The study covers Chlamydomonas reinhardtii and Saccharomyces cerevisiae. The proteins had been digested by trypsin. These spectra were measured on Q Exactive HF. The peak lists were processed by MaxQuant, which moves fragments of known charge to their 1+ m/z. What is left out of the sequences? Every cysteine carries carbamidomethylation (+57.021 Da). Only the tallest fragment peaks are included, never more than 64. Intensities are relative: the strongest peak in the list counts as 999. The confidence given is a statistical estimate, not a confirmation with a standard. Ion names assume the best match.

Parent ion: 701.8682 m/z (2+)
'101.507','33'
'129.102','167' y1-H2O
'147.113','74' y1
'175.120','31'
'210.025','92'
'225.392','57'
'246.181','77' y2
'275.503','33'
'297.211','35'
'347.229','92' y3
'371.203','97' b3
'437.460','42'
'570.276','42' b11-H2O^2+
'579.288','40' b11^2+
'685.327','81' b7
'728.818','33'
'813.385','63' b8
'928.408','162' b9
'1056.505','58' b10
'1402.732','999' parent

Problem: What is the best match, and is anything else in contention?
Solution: RVDEGGAQDKTVK, 0.99

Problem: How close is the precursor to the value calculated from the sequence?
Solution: theoretical_mz=701.8679; error=+0.5 ppm.